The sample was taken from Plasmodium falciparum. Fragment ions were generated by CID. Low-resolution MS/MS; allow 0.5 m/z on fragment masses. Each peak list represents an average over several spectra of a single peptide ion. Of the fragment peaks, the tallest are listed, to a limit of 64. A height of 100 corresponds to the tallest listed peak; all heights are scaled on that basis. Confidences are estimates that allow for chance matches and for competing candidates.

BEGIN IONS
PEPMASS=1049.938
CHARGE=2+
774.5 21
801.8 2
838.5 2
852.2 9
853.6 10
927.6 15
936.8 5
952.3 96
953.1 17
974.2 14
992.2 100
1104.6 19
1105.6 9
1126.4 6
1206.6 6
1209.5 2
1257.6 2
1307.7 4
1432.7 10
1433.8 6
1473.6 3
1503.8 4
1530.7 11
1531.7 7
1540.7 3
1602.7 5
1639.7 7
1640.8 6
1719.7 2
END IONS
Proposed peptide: GAS(ph)TTAGS(ph)TTGATTGANAVQSK
Chance of being right: 40%
Alternative assignments: GAS(ph)TTAGST(ph)TGATTGANAVQSK (confidence 15%); GAST(ph)TAGS(ph)TTGATTGANAVQSK (confidence 15%); GAS(ph)TTAGSTT(ph)GATTGANAVQSK (confidence 10%)
Peak labels (top candidate): 774.5 y8, 1104.6 y12, 1473.6 y15, 1530.7 y16, 801.8 y17 2+, 852.2 y18 2+, 1432.7 y16-H3PO4, 1503.8 y17-H3PO4, 853.6 y19-H3PO4 2+, 936.8 y20-H3PO4 2+, 1126.4 b13-H3PO4, 1206.6 b13-H2O, 1307.7 b14-H2O, 1540.7 b18-H3PO4, 1639.7 b19-H3PO4, 1719.7 b19-H2O, 1105.6 y12 isotope, 1433.8 y16-H3PO4 isotope, 1531.7 y16 isotope, 1640.8 b19-H3PO4 isotope